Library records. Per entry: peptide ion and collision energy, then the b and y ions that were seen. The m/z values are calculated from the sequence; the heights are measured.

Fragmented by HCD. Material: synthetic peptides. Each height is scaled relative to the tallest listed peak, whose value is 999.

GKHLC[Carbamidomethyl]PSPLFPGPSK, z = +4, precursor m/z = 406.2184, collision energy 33
147.1128 288 y(1)
186.1237 28 b(2)
234.1448 91 y(2)
243.1396 538 y(5)²⁺
316.6738 29 y(6)²⁺
323.1826 28 b(3)
331.1976 328 y(3)
347.1787 108 b(6)²⁺
388.2191 503 y(4)
390.6947 337 b(7)²⁺
436.2667 63 b(4)
439.2211 453 b(8)²⁺
485.2718 999 y(5)
495.7631 263 b(9)²⁺
522.2817 28 y(14)³⁺
569.2973 47 b(10)²⁺
596.2973 75 b(5)
632.3402 82 y(6)
693.3501 76 b(6)
780.3821 105 b(7)
990.5189 43 b(9)

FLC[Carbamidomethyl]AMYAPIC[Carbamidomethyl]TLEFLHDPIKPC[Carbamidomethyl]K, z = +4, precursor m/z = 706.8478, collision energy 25
147.1128 153 y(1)
261.1598 339 b(2)
404.1962 125 y(3)
421.1904 162 b(3)
492.2275 93 b(4)
533.2851 87 y(13)³⁺
554.3026 198 y(9)²⁺
586.6286 177 y(14)³⁺
623.2680 99 b(5)
656.6743 999 y(16)³⁺
680.3533 299 y(17)³⁺
692.3581 260 y(11)²⁺
734.7077 154 y(18)³⁺
742.4280 104 y(6)
748.9001 205 y(12)²⁺
786.3314 218 b(6)
799.4240 289 y(13)²⁺
855.4105 242 y(21)³⁺
879.4393 539 y(14)²⁺
984.5077 575 y(16)²⁺
1020.0262 109 y(17)²⁺
1101.5580 110 y(18)²⁺

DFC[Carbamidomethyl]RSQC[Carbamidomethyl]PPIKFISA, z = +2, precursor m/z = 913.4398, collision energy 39
177.0870 95 y(2)
263.1026 129 b(2)
290.1711 27 y(3)
423.1333 60 b(3)
477.6815 500 b(7)²⁺
526.2078 214 b(8)²⁺
565.3344 220 y(5)
574.7343 166 b(9)²⁺
579.2344 169 b(4)
666.2664 119 b(5)
768.8580 285 b(12)²⁺
794.3250 473 b(6)
872.5240 38 y(8)
954.3557 999 b(7)
1051.4084 61 b(8)
1148.4612 33 b(9)
1261.5453 311 b(10)
1389.6403 30 b(11)

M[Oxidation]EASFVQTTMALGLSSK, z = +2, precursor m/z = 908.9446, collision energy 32
147.1128 168 y(1)
234.1448 243 y(2)
277.0853 999 b(2)
321.1768 354 y(3)
348.1224 845 b(3)
435.1544 326 b(4)
491.2824 504 y(5)
604.3665 568 y(6)
675.4036 294 y(7)
806.4440 295 y(8)
907.4918 424 y(9)
1008.5394 539 y(10)
1136.5980 706 y(11)
1235.6664 487 y(12)
1382.7349 255 y(13)
1469.7668 364 y(14)
1540.8040 172 y(15)

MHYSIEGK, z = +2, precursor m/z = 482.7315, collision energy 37
147.1128 156 y(1)
204.1343 586 y(2)
269.1067 999 b(2)
333.1768 261 y(3)
417.2112 247 y(7)²⁺
432.1700 200 b(3)
446.2609 97 y(4)
519.2020 62 b(4)
533.2930 202 y(5)
632.2861 10 b(5)
696.3563 235 y(6)
761.3287 7 b(6)
818.3502 1 b(7)
833.4152 39 y(7)

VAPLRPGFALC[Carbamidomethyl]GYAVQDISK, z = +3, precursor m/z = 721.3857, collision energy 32
147.1128 229 y(1)
171.1128 527 b(2)
234.1448 479 y(2)
268.1656 75 b(3)
345.1951 54 y(6)²⁺
347.2289 280 y(3)
455.2689 62 b(9)²⁺
462.2558 416 y(4)
537.3508 133 b(5)
570.7713 69 y(10)²⁺
590.3144 562 y(5)
689.3828 725 y(6)
701.8687 65 b(13)²⁺
737.3872 54 b(14)²⁺
760.4199 877 y(7)
813.4033 84 y(15)²⁺
838.4934 74 b(8)
891.4538 69 y(16)²⁺
909.5305 515 b(9)
923.4833 391 y(8)
947.9958 124 y(17)²⁺
980.5048 912 y(9)
996.5222 999 y(18)²⁺
1022.6146 291 b(10)
1032.0408 145 y(19)²⁺
1140.5354 544 y(10)
1182.6453 55 b(11)
1239.6666 174 b(12)
1253.6195 102 y(11)
1402.7300 95 b(13)